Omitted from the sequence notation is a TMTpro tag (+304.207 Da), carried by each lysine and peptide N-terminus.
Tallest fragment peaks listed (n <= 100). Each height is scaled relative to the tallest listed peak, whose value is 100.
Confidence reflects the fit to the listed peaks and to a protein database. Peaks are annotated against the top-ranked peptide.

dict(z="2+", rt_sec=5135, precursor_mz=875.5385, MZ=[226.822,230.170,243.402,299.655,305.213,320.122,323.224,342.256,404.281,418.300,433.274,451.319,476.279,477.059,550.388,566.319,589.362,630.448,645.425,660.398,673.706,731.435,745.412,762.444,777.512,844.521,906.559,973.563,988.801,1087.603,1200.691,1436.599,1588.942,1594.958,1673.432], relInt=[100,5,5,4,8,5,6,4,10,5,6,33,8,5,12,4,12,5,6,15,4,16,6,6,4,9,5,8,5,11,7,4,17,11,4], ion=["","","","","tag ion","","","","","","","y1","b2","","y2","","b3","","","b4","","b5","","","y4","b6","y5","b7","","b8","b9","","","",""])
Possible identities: {"NGLAAIENLVK": "99%"}
PTMs: only the fixed ones; Formula: C66[13C]14H138N16[15N]4O22; Calculated mass: 1749.0646 Da; Backbone bonds with an ion: 9 of 10; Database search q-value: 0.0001; Protein's organism: Bdellovibrio bacteriovorus; Order not shown by the fragments: N1-G2

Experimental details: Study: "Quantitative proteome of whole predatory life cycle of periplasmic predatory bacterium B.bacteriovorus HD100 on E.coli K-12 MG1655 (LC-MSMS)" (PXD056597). The sample under study is from Bdellovibrio bacteriovorus HD100. Conditions of this sample: strain: HD100 and K-12 MG1655; material: cell pellet; genotype: wild type; medium: Ca/HEPES buffer. Proteolysis: trypsin. The experiment used Orbitrap Fusion Lumos as its mass spectrometer.